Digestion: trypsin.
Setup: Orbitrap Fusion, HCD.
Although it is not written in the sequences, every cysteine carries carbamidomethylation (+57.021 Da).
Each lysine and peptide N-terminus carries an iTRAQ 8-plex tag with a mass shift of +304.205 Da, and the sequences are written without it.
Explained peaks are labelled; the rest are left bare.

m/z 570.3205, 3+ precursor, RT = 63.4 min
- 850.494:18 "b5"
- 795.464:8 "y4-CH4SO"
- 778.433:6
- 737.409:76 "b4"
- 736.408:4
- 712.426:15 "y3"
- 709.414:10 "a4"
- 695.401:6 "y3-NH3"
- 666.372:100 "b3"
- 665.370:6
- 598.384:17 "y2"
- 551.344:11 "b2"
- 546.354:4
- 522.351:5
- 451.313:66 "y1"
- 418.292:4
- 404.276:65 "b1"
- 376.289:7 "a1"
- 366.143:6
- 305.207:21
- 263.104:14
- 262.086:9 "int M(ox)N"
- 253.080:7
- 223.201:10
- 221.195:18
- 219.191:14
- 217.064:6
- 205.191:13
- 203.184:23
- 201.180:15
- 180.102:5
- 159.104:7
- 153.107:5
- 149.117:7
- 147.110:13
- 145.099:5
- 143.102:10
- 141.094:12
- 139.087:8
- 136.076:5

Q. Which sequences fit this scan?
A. VFDAIM(ox)NFK - 99%

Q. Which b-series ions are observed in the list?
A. b1, b2, b3, b4 and b5.